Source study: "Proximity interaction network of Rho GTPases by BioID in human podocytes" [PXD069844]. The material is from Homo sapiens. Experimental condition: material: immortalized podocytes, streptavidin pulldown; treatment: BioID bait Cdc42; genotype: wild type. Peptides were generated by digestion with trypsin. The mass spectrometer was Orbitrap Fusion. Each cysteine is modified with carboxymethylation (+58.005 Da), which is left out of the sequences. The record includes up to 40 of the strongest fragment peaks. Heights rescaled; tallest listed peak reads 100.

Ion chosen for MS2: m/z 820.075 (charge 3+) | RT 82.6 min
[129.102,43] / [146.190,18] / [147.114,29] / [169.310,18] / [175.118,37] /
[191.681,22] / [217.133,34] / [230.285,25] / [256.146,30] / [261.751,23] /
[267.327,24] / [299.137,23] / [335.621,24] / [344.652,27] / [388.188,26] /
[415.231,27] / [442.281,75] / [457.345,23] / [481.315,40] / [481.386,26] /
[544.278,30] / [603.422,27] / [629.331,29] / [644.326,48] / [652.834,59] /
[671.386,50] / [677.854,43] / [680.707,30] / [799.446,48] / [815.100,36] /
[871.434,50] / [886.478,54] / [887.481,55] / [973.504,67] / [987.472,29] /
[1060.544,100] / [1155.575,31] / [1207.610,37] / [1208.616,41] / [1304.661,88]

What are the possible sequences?
TGKQEAQAGPWPFSSSQTQPAVR (high, 99%)

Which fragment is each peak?
y10+ 1060.544
y12+ 1304.661
y4+ 442.281
y9+ 973.504
y12++ 652.834
y8+ iso1 887.481
y8+ 886.478
b9+ 871.434
y6+ 671.386
y7+ 799.446
y12-NH3++ 644.326
y11+ iso1 1208.616
y11+ 1207.610
y1+ 175.118
b5+ 544.278
b4+ 415.231

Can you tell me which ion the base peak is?
The signal at m/z 1060.544 is annotated y10+: the last 10 residues (SSSQTQPAVR), charge 1+.

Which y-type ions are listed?
y1, y4, y6, y7, y8, y9, y10, y11 and y12.